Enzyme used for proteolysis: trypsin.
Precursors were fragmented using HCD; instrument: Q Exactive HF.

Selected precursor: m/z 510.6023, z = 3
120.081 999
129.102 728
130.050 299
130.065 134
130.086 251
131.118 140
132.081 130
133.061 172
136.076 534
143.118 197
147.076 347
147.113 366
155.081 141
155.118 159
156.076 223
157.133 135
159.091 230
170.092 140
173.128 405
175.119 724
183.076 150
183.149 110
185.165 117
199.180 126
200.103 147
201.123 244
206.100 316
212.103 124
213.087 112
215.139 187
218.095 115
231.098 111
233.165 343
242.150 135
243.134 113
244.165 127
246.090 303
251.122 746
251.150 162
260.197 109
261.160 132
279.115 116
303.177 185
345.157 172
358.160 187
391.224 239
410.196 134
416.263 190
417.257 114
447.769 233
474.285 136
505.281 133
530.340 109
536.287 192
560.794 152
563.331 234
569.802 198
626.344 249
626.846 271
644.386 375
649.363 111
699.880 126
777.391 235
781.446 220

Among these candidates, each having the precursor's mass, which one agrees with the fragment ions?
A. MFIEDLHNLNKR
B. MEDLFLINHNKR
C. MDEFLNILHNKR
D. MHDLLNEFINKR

Which one? A, MFIEDLHNLNKR.

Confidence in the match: 99%
Peak labels: 120.081 (immonium F), 175.119 (y1), 251.122 (a2), 279.115 (b2), 358.160 (int. IED), 391.224 (y6^2), 417.257 (y3), 447.769 (y7^2), 505.281 (y8^2), 530.340 (y4), 560.794 (y9-H2O^2), 569.802 (y9^2), 626.344 (y10^2), 626.846 (y10^2 iso1), 644.386 (y5), 699.880 (y11^2), 781.446 (y6)